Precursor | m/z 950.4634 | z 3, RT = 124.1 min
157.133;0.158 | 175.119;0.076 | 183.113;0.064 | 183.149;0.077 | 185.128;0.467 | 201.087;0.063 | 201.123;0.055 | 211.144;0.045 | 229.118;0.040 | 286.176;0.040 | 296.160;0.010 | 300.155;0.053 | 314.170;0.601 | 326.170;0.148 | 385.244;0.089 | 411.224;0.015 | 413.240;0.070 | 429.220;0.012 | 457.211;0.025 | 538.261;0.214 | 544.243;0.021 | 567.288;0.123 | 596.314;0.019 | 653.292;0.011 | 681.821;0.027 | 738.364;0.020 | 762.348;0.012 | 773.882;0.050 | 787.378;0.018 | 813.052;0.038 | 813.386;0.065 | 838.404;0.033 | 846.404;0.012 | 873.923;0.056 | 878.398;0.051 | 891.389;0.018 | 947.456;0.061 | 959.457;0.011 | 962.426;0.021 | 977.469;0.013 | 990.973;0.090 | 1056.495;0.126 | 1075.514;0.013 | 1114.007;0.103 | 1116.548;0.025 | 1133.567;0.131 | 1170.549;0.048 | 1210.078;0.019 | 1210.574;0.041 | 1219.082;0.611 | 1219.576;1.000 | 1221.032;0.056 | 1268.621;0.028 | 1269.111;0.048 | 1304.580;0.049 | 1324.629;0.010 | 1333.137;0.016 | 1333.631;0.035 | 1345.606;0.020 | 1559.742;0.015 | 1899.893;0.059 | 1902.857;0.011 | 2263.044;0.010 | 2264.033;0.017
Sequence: LAEVPLDMSFAEALGGDVRPQDAYER
Chance of being right: 99%
Monoisotopic mass: 2848.3702 Da
Mass error: -0.6 ppm
Bonds covered: 18 of 25
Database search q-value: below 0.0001
Protein: Glucose-6-phosphate 1-dehydrogenase (zwf-2, Q5LP19)
Taxon: Ruegeria pomeroyi
Measured neutral mass: 2848.368 Da
Residues whose order the peaks leave open: L1-A2, G15-D17, V18-R19, P20-Q21, A23-E25
Ion assignments: y1 +R = 175.119, y4 +AYE = 538.261, y5 +D = 653.292, y7 +PQ = 878.398, y9 +VR = 1133.567, y9^2 = 567.288, y12^2 +GGD = 681.821, y13^2 +L = 738.364, y14^2 +A = 773.882, y15^2 +E = 838.404, y16^2 +A = 873.923, y17^2 +F = 947.456, y18^2 +S = 990.973, y19^2 +M = 1056.495, y20^2 +D = 1114.007, y21^2 +L = 1170.549, y22^2 +P = 1219.082, y24^2 +EV = 1333.137, b2 +LA = 185.128, b3 +E = 314.170, b4 +V = 413.240, y9-17 = 1116.548, y12-17 = 1345.606, y22-18^2 = 1210.078, b3-18 = 296.160, a2 = 157.133, a3 = 286.176, a4 = 385.244, PL-28 internal = 183.149, AE internal = 201.087, EV-28 internal = 201.123, PL internal = 211.144, EV internal = 229.118, AEV internal = 300.155, EVP internal = 326.170, PLDM internal = 457.211, PLDMS internal = 544.243, y22-18^2 M+1 = 1210.574, y22^2 M+1 = 1219.576, y24^2 M+1 = 1333.631

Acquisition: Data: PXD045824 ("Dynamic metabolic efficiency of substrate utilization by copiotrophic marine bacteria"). Species listed for the study: Alteromonas macleodii and Ruegeria pomeroyi DSS-3. Sample details: strain: DSS-3; material: cells; medium: glucose + acetate. Protein cleavage by trypsin. The instrument used was Orbitrap Fusion.